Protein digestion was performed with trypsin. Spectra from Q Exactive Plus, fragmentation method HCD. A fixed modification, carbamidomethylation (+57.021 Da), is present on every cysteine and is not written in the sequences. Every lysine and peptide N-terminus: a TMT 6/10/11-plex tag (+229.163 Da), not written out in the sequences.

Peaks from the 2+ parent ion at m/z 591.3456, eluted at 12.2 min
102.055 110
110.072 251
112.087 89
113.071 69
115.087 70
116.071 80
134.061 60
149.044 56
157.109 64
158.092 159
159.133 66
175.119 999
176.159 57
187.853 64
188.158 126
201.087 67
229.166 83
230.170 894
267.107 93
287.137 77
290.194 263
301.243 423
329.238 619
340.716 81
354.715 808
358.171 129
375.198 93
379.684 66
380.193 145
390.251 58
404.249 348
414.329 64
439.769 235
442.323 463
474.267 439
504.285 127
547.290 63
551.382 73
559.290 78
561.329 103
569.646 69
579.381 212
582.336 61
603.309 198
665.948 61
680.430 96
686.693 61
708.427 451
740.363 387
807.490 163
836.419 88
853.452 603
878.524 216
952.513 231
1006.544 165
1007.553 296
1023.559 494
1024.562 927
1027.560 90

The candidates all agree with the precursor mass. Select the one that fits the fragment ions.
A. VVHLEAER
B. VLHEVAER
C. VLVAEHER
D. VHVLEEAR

Answer: B, VLHEVAER. b and y ions that find a matching peak: 10 for A, 16 for B, 9 for C and 8 for D.

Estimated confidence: 99%
Marked peaks: 102.055 = Imm-E, 110.072 = Imm-H, 112.087 = Imm-R-NH3, 157.109 = y1-H2O, 158.092 = y1-NH3, 175.119 = y1, 201.087 = internal AE, 230.170 = whole tag, 267.107 = internal HE, 287.137 = y2-NH3, 301.243 = a1, 329.238 = b1, 354.715 = b4++, 358.171 = y3-NH3, 375.198 = y3, 380.193 = internal LHE, 404.249 = b5++, 414.329 = a2, 439.769 = b6++, 442.323 = b2, 474.267 = y4, 504.285 = b7++, 551.382 = a3, 579.381 = b3, 582.336 = precursor-H2O++, 603.309 = y5, 680.430 = a4, 708.427 = b4, 740.363 = y6, 807.490 = b5, 836.419 = y7-NH3, 853.452 = y7, 878.524 = b6